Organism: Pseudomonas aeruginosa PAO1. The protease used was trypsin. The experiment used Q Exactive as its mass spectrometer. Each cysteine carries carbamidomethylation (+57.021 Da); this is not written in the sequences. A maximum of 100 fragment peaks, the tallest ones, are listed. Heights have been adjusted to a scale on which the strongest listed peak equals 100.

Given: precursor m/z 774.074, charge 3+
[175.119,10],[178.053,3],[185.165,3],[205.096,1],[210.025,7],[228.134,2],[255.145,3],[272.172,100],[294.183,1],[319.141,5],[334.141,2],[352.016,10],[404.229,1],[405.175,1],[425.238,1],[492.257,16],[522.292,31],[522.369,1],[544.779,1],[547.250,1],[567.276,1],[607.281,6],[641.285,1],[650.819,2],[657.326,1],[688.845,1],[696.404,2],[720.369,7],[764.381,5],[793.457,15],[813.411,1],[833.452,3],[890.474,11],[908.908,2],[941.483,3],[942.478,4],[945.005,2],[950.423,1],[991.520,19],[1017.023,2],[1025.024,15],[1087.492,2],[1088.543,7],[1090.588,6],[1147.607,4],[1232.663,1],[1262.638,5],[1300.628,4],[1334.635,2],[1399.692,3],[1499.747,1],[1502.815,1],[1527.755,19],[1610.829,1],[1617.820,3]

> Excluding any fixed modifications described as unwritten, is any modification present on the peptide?
No.

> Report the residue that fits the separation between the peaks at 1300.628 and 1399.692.
Gap of 99.064 observed, consistent with residue mass 99.068 for valine (V).

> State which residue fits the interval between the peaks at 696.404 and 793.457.
With a residue mass of 97.053, proline (P) matches the gap of 97.053.

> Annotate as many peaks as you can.
y1 +R 175.12 | y2 +P 272.17 | y6 696.40 | y7 +P 793.46 | y11 1232.66 | y17^2+ 945.01 | b2 +FG 205.10 | b3 +N 319.14 | b5 +LD 547.25 | b10 1088.54 | b10^2+ 544.78 | b12 +PD 1300.63 | b12^2+ 650.82 | b13 +V 1399.69 | b14 +Q 1527.76 | b14^2+ 764.38 | b19^2+ 1025.02 | y2-NH3 255.15 | internal NL 228.13 | internal PPV 294.18 | internal PVLD 425.24 | internal PPVLD 522.29

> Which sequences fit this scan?
FGNLDAAKRDPDVQPPVLDPR (0.99)

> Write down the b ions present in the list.
b2, b3, b5, b10, b12, b13, b14 and b19.

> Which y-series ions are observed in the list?
y1, y2, y6, y7, y11 and y17.

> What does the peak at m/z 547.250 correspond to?
Peak at m/z 547.250, assigned b5: the first 5 residues (FGNLD), charge 1+.

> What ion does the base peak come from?
The peak at m/z 272.172 is y2: the last 2 residues (PR), charge 1+.